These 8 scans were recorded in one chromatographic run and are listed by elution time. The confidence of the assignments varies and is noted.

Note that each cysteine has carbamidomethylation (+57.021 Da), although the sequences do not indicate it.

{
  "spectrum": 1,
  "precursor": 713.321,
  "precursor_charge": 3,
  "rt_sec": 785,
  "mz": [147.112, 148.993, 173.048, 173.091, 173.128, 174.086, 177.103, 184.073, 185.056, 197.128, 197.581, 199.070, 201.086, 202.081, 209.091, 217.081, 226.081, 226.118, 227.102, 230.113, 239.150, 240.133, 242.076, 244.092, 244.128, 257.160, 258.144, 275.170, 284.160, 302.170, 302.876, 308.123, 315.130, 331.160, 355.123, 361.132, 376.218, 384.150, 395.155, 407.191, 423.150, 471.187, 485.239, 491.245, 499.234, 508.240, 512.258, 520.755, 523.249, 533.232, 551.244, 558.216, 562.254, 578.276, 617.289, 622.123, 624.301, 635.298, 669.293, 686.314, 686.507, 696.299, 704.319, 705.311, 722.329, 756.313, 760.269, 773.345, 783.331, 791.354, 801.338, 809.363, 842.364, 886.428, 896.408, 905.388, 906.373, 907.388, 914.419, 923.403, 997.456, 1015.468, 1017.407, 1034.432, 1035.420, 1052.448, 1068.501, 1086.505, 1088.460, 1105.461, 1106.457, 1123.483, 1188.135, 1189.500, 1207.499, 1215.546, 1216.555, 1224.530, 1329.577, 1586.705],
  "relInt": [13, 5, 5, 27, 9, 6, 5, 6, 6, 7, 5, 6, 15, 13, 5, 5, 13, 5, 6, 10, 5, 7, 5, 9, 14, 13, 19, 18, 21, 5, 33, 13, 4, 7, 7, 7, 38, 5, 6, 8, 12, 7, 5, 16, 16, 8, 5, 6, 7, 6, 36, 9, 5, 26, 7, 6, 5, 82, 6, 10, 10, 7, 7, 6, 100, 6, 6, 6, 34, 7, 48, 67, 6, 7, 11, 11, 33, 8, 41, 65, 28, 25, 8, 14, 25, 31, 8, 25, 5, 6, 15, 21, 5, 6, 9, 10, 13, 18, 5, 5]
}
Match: KDSGYYSLTAENSSGSDTQK, 99%
Annotation:
y1 147.112
int(TA) 173.091
int(NS-CO) 174.086
int(NS-H2O) 184.073
int(DT-H2O) 199.070
int(AE) 201.086
int(NS) 202.081
int(DT) 217.081
int(EN-H2O) 226.081
b2-H2O 226.118
b2-NH3 227.102
int(TQ) 230.113
int(EN) 244.092
b2 244.128
y2-H2O 257.160
y2-NH3 258.144
y2 275.170
int(SLT-H2O) 284.160
int(SLT) 302.170
int(SGY) 308.123
int(AEN) 315.130
b3 331.160
int(GSDT) 361.132
y3 376.218
int(DSGY) 423.150
int(SGYY) 471.187
y4 491.245
b9-H2O 2+ 499.234
b9 2+ 508.240
a5 523.249
b5-H2O 533.232
b5 551.244
y5 578.276
y6-H2O 617.289
y6 635.298
b6-H2O 696.299
y7-H2O 704.319
y7 722.329
a7 773.345
b7-H2O 783.331
y8-H2O 791.354
b7 801.338
y8 809.363
a8 886.428
b8-H2O 896.408
y9-H2O 905.388
y9-NH3 906.373
b8 914.419
y9 923.403
b9-H2O 997.456
b9 1015.468
y10-H2O 1034.432
y10-NH3 1035.420
y10 1052.448
b10-H2O 1068.501
b10 1086.505
y11-NH3 1106.457
y11 1123.483
y12-NH3 1207.499
b11 1215.546
b11 iso1 1216.555
y12 1224.530

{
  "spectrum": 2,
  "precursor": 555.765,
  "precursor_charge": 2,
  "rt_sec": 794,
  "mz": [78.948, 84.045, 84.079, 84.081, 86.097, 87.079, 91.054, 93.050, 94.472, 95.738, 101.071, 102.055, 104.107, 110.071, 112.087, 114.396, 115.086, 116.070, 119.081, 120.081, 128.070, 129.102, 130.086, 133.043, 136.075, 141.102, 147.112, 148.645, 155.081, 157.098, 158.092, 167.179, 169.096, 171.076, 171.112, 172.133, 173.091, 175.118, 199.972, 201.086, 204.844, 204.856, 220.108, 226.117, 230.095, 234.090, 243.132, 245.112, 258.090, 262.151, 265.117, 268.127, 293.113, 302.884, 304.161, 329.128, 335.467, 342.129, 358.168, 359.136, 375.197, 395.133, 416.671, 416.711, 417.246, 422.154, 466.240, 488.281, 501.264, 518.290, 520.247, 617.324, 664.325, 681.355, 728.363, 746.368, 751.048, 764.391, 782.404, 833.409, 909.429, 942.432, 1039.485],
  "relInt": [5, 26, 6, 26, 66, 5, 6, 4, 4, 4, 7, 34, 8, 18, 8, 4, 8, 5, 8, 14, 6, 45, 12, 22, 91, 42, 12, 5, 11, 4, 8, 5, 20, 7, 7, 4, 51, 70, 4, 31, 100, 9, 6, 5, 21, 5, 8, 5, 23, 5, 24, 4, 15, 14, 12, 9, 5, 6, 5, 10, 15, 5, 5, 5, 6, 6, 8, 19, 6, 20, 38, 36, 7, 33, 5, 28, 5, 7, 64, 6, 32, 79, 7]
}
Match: APCTYTLER, 99%
Annotation:
Imm-E-H2O 84.045
Imm-L/I 86.097
Imm-E 102.055
Imm-R-NH3 112.087
Imm-C(cam) 133.043
Imm-Y 136.075
a2 141.102
y1-NH3 158.092
b2 169.096
y1 175.118
int(PC-CO) 230.095
int(LE) 243.132
int(PC) 258.090
int(TY) 265.117
y2 304.161
b3 329.128
int(PCT) 359.136
y3 417.246
y4-NH3 501.264
y4 518.290
y8 2+ 520.247
y5-NH3 664.325
y5 681.355
y6-H2O 764.391
y6 782.404
y7 942.432
y8 1039.485

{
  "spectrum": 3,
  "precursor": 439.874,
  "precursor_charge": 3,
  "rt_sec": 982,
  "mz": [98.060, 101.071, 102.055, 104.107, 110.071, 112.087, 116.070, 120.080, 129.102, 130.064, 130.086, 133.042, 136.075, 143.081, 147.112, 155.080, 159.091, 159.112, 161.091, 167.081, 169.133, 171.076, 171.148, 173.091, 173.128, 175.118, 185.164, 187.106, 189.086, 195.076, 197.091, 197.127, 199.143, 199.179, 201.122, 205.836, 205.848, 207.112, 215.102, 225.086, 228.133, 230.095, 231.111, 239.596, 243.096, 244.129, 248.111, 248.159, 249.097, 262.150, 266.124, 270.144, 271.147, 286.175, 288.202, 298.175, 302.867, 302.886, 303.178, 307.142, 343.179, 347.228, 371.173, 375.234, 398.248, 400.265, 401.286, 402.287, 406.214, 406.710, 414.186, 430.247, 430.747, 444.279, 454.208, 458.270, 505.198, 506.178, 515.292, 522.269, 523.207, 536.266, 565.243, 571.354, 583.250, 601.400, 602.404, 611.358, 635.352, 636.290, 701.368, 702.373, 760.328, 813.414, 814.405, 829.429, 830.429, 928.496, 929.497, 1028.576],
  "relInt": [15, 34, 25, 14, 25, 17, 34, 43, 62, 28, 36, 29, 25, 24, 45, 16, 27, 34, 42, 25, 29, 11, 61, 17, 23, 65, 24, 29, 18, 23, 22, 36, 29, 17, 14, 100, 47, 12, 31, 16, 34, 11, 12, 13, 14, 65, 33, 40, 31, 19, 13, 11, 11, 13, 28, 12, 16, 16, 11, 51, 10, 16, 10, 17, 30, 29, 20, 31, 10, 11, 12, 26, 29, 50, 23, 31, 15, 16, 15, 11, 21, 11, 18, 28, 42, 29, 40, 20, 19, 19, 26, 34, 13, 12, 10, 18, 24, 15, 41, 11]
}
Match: QHPCLVEFCK, 99%
Annotation:
a1 101.071
Imm-E 102.055
Imm-H 110.071
Imm-F 120.080
y1-H2O 129.102
y1-NH3 130.086
Imm-C(cam) 133.042
y1 147.112
b2-H2O 248.111
b2-NH3 249.097
b2 266.124
y2 307.142
y3 454.208
b4-H2O 505.198
b4-NH3 506.178
b4 523.207
y4-H2O 565.243
y4 583.250
b5 636.290

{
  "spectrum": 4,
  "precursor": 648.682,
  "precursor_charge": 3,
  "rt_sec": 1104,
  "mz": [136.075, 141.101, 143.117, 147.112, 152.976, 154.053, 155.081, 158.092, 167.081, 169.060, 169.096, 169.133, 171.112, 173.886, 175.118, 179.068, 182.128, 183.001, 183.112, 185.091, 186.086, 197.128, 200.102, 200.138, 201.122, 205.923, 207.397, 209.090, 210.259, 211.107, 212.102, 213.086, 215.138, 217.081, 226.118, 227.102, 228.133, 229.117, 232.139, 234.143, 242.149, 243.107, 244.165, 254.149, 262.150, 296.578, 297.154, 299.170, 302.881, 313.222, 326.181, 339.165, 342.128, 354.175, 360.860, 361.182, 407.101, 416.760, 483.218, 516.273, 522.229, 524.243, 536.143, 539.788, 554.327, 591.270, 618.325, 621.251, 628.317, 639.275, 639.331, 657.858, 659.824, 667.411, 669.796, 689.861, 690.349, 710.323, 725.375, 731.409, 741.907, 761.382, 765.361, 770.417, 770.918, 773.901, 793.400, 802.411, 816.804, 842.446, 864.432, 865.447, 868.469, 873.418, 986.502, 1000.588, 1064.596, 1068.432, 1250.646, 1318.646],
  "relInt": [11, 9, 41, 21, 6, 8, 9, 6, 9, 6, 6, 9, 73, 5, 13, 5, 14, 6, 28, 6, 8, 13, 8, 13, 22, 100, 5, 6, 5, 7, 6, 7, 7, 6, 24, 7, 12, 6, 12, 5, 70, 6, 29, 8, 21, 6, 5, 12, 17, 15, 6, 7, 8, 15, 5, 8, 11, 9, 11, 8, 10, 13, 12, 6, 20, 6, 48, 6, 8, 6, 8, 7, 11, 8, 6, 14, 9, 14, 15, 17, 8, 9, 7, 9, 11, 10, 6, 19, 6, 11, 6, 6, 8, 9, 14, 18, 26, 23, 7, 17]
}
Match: VAAVGPAGAGEPVHLPQM(ox)VK, 99%
Annotation:
a2 143.117
y1 147.112
b2 171.112
int(GAG) 186.086
int(AGA) 200.102
int(GPA) 226.118
int(AVG) 228.133
b3 242.149
int(VGP) 254.149
int(PAGA) 297.154
int(AAVG) 299.170
int(PAGAG) 354.175
int(PAGAGE) 483.218
y5-CH4SO 554.327
y5 618.325
y13-CH4SO 2+ 657.858
y6-CH4SO 667.411
y13 2+ 689.861
y14 2+ 725.375
y6 731.409
y15-CH4SO 2+ 741.907
y16-CH4SO 2+ 770.417
y16-CH4SO 2+ iso1 770.918
y15 2+ 773.901
y16-H2O 2+ 793.400
y16 2+ 802.411
y7 868.469
y9-CH4SO 1000.588
y9 1064.596
y11 1250.646

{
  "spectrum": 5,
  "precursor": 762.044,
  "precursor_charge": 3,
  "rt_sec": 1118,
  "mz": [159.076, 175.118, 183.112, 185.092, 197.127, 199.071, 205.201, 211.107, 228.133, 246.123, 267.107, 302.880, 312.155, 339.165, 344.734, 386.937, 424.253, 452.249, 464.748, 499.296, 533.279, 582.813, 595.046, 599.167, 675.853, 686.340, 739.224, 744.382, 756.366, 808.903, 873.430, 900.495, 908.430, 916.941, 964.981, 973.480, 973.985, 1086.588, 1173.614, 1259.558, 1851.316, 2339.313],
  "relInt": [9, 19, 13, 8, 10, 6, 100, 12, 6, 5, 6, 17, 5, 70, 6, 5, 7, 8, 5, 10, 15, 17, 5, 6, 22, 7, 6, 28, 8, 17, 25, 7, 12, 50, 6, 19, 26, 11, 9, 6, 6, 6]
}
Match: (pyro)-QVQLSEEHWVHESGRPVQR, 99%
Annotation:
y1 175.118
a2 183.112
int(PV) 197.127
b2 211.107
int(VQ) 228.133
int(EH) 267.107
b3 339.165
a4 424.253
b4 452.249
y8 2+ 464.748
y4 499.296
y9 2+ 533.279
y10 2+ 582.813
y11 2+ 675.853
y12 2+ 744.382
precursor-NH3 3+ 756.366
y13 2+ 808.903
y14 2+ 873.430
y15-NH3 2+ 908.430
y15 2+ 916.941
y16 2+ 973.480
y16 2+ iso1 973.985

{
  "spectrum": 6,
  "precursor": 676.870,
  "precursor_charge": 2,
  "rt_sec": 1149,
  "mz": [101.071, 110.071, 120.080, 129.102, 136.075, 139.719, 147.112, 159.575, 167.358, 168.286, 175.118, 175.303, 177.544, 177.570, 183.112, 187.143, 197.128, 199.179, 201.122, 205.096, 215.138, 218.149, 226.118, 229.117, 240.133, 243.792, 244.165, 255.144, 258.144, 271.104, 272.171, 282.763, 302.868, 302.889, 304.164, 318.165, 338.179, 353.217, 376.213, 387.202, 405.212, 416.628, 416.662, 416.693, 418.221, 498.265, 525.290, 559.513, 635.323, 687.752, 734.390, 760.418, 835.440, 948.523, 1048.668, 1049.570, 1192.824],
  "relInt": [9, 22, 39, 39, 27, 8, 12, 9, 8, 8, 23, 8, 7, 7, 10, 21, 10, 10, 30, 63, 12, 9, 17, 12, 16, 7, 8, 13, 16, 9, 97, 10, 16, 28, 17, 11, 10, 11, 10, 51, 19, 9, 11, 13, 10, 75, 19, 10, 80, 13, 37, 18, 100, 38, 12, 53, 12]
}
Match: FGVTITVHPEPR, 99%
Annotation:
Imm-H 110.071
Imm-F 120.080
y1 175.118
int(VT-H2O) 183.112
int(TI-CO) 187.143
int(TI-H2O) 197.128
int(VT) 201.122
b2 205.096
int(TI) 215.138
int(GVT-H2O) 240.133
y2-NH3 255.144
int(GVT) 258.144
y2 272.171
b3 304.164
int(TVH) 338.179
b4-H2O 387.202
b4 405.212
y7 2+ 418.221
y4 498.265
y9 2+ 525.290
y5 635.323
y6 734.390
y7 835.440
y8 948.523
y9 1049.570

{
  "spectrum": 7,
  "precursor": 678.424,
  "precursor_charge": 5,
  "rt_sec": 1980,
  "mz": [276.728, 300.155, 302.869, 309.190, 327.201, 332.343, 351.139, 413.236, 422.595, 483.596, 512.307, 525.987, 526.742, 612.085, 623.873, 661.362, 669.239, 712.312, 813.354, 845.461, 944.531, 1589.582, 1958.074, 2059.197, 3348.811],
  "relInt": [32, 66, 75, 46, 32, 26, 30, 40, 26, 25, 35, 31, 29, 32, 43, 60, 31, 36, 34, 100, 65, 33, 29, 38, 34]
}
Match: unknown

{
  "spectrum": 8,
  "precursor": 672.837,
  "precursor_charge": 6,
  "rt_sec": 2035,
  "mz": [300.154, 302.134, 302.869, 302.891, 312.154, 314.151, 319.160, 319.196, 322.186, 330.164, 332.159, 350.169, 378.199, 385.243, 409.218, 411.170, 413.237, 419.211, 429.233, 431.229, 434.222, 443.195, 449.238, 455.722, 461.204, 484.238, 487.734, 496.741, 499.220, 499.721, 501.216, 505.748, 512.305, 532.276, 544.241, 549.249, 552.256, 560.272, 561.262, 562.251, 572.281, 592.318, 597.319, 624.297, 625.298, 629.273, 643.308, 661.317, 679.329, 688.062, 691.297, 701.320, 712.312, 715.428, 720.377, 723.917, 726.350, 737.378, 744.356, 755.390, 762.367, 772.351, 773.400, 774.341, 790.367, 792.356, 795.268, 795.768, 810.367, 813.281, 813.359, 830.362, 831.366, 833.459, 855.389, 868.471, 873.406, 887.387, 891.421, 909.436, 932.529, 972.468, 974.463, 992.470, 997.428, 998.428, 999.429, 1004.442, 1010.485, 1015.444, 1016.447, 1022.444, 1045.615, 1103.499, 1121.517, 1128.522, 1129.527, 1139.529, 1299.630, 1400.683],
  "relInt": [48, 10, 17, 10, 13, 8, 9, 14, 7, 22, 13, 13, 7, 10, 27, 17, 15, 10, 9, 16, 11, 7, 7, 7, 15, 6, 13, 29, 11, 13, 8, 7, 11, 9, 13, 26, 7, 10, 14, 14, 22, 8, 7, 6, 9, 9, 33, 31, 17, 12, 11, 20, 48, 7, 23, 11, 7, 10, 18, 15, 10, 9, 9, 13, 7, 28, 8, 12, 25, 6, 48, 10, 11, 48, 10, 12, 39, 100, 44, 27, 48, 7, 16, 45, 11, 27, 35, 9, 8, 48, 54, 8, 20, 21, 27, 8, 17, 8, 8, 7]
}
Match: unassigned

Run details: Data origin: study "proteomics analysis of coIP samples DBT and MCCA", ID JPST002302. Sample source (organism): Mus musculus. Sample details: treatment: anti-DBT antibody pull-down. The digestion used trypsin. Which instrument and fragmentation? Q Exactive and HCD.